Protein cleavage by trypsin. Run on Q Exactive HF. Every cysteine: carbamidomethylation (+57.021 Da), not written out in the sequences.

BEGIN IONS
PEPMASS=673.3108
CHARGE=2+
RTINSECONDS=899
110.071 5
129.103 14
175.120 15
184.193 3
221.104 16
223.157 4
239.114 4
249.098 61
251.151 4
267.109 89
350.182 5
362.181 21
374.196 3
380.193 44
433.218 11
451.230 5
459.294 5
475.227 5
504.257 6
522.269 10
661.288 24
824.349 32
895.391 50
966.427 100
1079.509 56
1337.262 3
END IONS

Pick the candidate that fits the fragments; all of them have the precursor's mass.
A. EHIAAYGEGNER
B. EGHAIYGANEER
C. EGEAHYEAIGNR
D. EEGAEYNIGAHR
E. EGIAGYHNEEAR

It is A, EHIAAYGEGNER.

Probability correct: 99%
Fragment annotation: Imm-H (110.071) | y1 (175.120) | int(HI-CO) (223.157) | a2 (239.114) | b2-H2O (249.098) | int(HI) (251.151) | b2 (267.109) | b3-H2O (362.181) | b3 (380.193) | b4-H2O (433.218) | b4 (451.230) | y4 (475.227) | b5-H2O (504.257) | b5 (522.269) | y6 (661.288) | y7 (824.349) | y8 (895.391) | y9 (966.427) | y10 (1079.509)